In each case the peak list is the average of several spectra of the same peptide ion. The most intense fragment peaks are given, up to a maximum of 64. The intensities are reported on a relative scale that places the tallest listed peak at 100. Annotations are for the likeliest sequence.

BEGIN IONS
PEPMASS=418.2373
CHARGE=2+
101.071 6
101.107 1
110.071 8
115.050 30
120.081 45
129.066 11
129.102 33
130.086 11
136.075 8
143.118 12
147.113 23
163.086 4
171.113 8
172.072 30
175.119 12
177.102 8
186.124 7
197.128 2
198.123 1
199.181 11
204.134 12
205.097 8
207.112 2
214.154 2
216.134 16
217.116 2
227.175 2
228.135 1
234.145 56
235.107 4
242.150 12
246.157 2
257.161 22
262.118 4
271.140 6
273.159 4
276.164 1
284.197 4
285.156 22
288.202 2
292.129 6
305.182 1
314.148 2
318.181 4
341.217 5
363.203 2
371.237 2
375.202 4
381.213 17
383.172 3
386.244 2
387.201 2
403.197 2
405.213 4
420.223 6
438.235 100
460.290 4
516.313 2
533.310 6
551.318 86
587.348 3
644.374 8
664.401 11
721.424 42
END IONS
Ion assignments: 438.235: y4, 551.318: y5, 234.145: y2, 120.081: imm(F), 721.424: y7, 129.102: y1-H2O, 172.072: b2, 115.050: b1, 147.113: y1, 257.161: a3, 285.156: b3, 381.213: y3, 216.134: y2-H2O, 143.118: internal GL-CO, 199.181: internal LI-CO, 130.086: y1-NH3, 664.401: y6, 177.102: internal GF-CO, 205.097: internal GF, 171.113: internal GL, 533.310: y5-H2O, 292.129: internal GFS, 420.223: y4-H2O, 341.217: internal GLIG, 284.197: internal GLI, 405.213: internal IGFS, 318.181: internal IGF, 235.107: internal FS, 227.175: internal LI, 207.112: internal FS-CO, 363.203: y3-H2O, 217.116: y2-NH3, 276.164: y5++, 101.107: imm(K)
Proposed sequence: [Carbamyl]-AGLIGFSK (0.99)
Modified residues: carbamylation on the N-terminus; Elemental formula: C38H62N10O11; Source protein: 3-oxoacyl-[acyl-carrier-protein] reductase FabG (fabG, P0AEK2); Protein positions: 156-163; Order not fixed by the main ion series: none

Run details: The sample originates from Escherichia coli. Which fragmentation method? HCD.